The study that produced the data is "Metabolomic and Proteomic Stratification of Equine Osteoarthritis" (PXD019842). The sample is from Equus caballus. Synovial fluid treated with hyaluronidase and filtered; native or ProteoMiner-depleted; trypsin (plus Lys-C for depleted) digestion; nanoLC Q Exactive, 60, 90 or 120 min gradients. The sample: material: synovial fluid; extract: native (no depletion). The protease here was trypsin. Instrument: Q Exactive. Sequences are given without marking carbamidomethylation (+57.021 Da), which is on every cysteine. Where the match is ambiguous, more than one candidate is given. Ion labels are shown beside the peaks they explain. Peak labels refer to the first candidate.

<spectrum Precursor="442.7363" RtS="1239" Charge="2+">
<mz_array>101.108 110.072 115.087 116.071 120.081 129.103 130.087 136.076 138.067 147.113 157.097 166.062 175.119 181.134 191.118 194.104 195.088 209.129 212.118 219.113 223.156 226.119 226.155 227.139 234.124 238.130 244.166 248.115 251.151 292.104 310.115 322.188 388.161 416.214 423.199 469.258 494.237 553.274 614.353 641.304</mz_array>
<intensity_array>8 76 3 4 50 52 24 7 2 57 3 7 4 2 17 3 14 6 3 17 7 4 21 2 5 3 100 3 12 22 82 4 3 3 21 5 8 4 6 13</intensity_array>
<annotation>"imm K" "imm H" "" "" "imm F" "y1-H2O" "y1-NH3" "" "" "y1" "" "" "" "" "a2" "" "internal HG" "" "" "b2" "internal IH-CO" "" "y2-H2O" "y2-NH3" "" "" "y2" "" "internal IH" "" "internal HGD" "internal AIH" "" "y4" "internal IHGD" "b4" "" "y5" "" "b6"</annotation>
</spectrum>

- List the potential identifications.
  FAIHGDPK (prob. 0.98)

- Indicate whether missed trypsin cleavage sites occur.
  Missed cleavages: none.